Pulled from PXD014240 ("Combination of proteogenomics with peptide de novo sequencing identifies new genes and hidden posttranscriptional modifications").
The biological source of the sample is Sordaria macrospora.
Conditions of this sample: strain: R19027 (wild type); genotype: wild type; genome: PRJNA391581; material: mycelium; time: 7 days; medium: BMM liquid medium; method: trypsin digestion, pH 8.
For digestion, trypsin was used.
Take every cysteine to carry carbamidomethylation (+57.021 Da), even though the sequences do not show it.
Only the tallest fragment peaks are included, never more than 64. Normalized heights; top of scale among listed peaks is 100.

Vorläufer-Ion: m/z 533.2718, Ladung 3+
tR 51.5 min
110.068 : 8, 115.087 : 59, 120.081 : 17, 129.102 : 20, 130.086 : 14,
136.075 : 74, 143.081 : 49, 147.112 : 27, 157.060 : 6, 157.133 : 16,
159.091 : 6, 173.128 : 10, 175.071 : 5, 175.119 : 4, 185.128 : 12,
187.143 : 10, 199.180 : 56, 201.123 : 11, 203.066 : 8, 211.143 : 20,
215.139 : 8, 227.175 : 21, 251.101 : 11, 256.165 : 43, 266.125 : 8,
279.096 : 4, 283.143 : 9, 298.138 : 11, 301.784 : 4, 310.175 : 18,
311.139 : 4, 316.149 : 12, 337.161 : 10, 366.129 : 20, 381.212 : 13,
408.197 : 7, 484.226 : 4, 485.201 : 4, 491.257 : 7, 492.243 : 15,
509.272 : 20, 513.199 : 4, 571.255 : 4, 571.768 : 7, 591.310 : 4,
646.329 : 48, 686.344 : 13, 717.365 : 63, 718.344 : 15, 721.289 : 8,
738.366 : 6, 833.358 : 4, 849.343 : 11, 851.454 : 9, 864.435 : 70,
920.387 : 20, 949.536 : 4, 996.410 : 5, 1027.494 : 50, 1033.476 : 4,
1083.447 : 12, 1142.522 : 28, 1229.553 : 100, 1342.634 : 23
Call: AALLSDYFAHQAYK - near certain
Mods: none; Error: -0.0 ppm; Backbone bonds with an ion: 12 of 13; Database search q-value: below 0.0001; Source protein: glutamate--tRNA ligase (SMACR_05130, A0A8S8ZMM9); Order taken from the database: none
Peak labels: y1 at 147.112 | y2 at 310.175 | y3 at 381.212 | y4 at 509.272 | y5 at 646.329 | y6 at 717.365 | y7 at 864.435 | y8 at 1027.494 | y9 at 1142.522 | y9^2 at 571.768 | y10 at 1229.553 | y11 at 1342.634 | b2 at 143.081 | b3 at 256.165 | y1-H2O at 129.102 | y1-NH3 at 130.086 | y4-H2O at 491.257 | y4-NH3 at 492.243 | a2 at 115.087 | internal AL-CO at 157.133 | internal LS-CO at 173.128 | internal SD-CO at 175.071 | internal AL at 185.128 | internal LL-CO at 199.180 | internal LS at 201.123 | internal SD at 203.066 | internal LL at 227.175 | internal DY-CO at 251.101 | internal HQ at 266.125 | internal DY at 279.096 | internal YF-CO at 283.143 | internal LSD-H2O at 298.138 | internal YF at 311.139 | internal LSD at 316.149 | internal AHQ at 337.161 | internal SDY at 366.129 | internal AHQA at 408.197 | internal FAHQ at 484.226 | internal SDYF at 513.199 | imm F at 120.081 | imm Y at 136.075